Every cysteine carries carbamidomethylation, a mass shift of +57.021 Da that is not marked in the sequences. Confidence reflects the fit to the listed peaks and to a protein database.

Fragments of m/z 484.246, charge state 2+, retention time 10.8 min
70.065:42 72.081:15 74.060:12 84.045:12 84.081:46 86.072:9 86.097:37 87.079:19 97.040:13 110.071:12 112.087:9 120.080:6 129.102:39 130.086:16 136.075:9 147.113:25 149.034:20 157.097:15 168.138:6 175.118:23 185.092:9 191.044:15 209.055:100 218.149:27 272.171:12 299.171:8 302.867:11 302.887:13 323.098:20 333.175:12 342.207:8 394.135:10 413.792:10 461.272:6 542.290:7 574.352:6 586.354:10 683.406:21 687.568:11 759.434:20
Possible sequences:
1. GENALKDAK plus a sodium ion in place of a proton (+21.982 Da), site not determined - 90%
Source protein: Keratin, type II cytoskeletal 1 (KRT1, P04264)
Taxon: Homo sapiens
Precursor neutral mass: 966.477 Da
Interpreted peaks:
immonium K-NH3 84.081
immonium L/I 86.097
y1-H2O 129.102
y1-NH3 130.086
y1 147.113
b2-H2O 191.044
b2 209.055
y2 218.149
int. NAL 299.171
b3 323.098
y3 333.175
b4 394.135
y4 461.272
y5 574.352
y7 759.434

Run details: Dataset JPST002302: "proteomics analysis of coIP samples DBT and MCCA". Organism(s): Mus musculus. Recorded for this sample: genotype: wild type; treatment: IgG control pull-down. The peptides come from proteins digested with trypsin. Precursors were fragmented using HCD; instrument: Q Exactive.